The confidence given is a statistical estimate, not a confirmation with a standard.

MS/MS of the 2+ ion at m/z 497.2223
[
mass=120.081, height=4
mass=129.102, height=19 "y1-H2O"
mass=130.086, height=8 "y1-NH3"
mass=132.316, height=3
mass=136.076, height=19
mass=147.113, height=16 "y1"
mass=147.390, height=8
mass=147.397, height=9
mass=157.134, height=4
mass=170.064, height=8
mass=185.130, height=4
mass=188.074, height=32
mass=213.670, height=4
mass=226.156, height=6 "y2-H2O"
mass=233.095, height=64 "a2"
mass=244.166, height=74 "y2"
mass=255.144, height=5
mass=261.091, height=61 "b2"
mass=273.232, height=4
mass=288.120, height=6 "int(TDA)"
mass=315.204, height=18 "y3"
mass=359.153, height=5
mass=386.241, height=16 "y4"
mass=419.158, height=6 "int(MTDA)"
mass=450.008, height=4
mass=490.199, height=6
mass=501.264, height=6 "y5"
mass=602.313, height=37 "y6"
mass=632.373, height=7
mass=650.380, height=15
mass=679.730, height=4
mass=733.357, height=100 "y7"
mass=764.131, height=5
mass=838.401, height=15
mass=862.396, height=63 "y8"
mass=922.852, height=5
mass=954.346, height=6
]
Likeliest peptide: MEMTDAAPK
Match probability: 0.99
PTMs: none; Chemical formula: C40H68N10O15S2; Calculated monoisotopic mass: 992.4307 Da; Precursor mass error: -0.7 ppm; Intensity explained: 74%; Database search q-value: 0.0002; Protein match: Dihydrolipoyllysine-residue succinyltransferase component of 2-oxoglutarate dehydrogenase complex, mitochondrial (LOC113492358, A0A7E5VBH2); Species: Trichoplusia ni; Observed mass: 992.430 Da; Residues whose order the peaks leave open: none

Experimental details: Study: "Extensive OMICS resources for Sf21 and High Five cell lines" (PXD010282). Species in the dataset: Spodoptera frugiperda and Trichoplusia ni. Experimental condition: strain: High Five; material: cells; extract: tryptic peptides, high pH reversed-phase prefractionated; method: MaxQuant Andromeda peak list, HCD FTMS. Enzyme used for proteolysis: trypsin. The peak lists were processed by MaxQuant, which moves fragments of known charge to their 1+ m/z.